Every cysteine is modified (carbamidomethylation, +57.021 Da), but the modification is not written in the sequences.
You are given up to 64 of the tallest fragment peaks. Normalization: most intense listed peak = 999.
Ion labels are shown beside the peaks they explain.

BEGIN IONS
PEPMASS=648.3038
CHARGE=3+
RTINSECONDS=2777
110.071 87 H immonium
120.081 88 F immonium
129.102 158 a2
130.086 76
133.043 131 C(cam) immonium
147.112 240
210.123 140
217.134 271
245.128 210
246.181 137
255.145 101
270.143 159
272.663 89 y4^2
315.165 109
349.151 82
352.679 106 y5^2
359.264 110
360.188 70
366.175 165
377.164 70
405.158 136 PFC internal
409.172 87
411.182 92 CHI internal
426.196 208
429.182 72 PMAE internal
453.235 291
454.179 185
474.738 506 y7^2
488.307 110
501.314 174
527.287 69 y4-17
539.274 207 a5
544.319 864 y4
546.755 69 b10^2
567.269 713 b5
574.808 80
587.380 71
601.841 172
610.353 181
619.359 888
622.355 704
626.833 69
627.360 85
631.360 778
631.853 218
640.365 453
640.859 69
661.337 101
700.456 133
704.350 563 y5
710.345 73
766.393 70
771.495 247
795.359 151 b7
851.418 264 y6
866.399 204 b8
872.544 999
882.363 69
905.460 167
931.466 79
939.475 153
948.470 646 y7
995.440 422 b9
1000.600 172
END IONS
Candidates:
1. GVCHIPMAEPFCPK[Carbamyl]TR (0.90)
Molecular formula: C83H131N25O23S3 | Monoisotopic mass: 1941.9012 Da | Explained intensity: 38% | Cleavages seen: 7 of 15 | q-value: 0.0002 | From protein: S-methyl-5'-thioadenosine phosphorylase (MTAP, Q13126) | Residues: 134-149 | Observed mass: 1941.890 Da

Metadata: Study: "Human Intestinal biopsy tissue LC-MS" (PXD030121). Sample origin: Homo sapiens. Experimental condition: material: colon biopsy tissue; clinical group: severe ulcerative colitis; treatment: none (no infliximab history). Proteins were subjected to digestion with trypsin. Spectra from Orbitrap Exploris 480, fragmentation method HCD.